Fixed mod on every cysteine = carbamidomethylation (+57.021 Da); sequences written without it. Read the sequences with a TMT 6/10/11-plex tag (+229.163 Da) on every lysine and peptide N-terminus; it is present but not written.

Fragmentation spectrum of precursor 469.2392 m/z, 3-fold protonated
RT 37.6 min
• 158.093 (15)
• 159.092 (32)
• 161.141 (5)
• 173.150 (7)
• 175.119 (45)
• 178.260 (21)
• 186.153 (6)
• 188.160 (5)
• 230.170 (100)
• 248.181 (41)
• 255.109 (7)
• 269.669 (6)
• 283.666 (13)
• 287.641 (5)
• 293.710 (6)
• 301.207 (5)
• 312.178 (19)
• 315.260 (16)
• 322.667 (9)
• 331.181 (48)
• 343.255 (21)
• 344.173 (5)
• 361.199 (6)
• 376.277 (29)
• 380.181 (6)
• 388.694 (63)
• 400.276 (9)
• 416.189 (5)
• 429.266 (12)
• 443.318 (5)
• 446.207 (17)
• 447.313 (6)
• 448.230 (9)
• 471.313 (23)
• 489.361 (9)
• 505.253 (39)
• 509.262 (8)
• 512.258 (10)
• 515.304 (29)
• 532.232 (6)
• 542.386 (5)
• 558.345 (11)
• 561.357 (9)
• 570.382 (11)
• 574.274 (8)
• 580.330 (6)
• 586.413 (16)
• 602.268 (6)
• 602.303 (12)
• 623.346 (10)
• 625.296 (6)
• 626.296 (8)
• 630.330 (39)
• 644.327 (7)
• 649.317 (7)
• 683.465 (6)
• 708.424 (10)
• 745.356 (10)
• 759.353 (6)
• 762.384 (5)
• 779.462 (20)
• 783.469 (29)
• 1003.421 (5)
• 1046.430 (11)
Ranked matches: {"IGDDDRGSWR": "confident, 99%"}
Elemental formula: C56[13C]4H93N18[15N]O20 | Mass error: +0.6 ppm | Bond coverage: 9 of 9 | Source protein: Eukaryotic translation initiation factor 3 subunit A (EIF3A, A0A061IEX0) | Organism: Cricetulus griseus | Stretches of unproven order: none
Annotated peaks: 158.093: y1-NH3, 159.092: W immonium, 175.119: y1, 230.170: tag ion, 315.260: a1, 322.667: y5-NH3++, 331.181: y5++, 343.255: b1, 344.173: y2-NH3, 361.199: y2, 380.181: y6-NH3++, 388.694: y6++, 400.276: b2, 416.189: int DRGS, 446.207: y7++, 448.230: y3, 505.253: y4, 515.304: b3, 532.232: y9++, 630.330: b4, 644.327: y5-NH3, 745.356: b5, 759.353: y6-NH3, 1046.430: y9-NH3

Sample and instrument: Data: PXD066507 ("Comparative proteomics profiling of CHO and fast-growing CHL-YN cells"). Taxonomy: Cricetulus griseus. Recorded for this sample: tmt channels: CHO-K1-IgG cells, CHL-YN-IgG cells, lung tissue (triplicates); fraction: 12. The protein sample was treated with trypsin for digestion. Setup: Orbitrap Fusion Lumos, HCD.